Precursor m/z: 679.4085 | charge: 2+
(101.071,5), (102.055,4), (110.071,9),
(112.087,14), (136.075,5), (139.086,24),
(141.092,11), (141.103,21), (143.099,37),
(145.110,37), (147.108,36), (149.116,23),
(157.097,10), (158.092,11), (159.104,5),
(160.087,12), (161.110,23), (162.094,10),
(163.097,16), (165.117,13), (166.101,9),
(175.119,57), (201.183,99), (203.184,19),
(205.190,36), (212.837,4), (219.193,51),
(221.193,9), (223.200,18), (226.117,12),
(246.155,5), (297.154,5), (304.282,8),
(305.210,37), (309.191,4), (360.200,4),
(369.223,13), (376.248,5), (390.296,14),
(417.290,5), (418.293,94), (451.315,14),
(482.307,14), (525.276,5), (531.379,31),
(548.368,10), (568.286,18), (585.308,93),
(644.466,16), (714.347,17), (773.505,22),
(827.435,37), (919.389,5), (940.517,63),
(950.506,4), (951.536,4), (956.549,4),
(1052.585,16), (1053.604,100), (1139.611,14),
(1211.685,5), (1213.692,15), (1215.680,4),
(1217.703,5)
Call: [+304.2054]-LLLEPQAGGR
Match confidence: 99%
Modifications: an iTRAQ 8-plex tag on the N-terminus
Monoisotopic mass: 1356.8032 Da
Precursor error: -0.6 ppm
Intensity explained: 40%
Backbone bonds with an ion: 6 of 9
Source protein: PurE domain-containing protein (A0A3Q1FVH4)
Protein's organism: Acanthochromis polyacanthus
Stretches of unproven order: P5-Q6, A7-G9
Peak labels: 101.071: Q immonium, 102.055: E immonium, 112.087: R-17 immonium, 158.092: y1-17, 175.119: y1, 297.154: int. PQA, 305.210: intact tag, 360.200: y4, 390.296: a1, 418.293: b1, 531.379: b2, 568.286: y6-17, 585.308: y6, 644.466: b3, 714.347: y7, 773.505: b4, 827.435: y8, 940.517: y9

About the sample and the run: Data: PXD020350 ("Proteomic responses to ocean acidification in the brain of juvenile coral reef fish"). The sample derives from Acanthochromis polyacanthus. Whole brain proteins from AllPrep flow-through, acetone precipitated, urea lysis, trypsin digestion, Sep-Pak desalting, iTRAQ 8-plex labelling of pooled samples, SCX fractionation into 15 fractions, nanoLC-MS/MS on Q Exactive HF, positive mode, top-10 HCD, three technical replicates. The sample: material: whole brain; time: juvenile, 5 weeks old; extract: protein, tryptic peptides, SCX fractionated; mixed channels: control and elevated CO2 (short-term, long-term, inter-generational) for sensitive and tolerant parental phenotypes. Digestion enzyme: trypsin. Spectra from Q Exactive HF.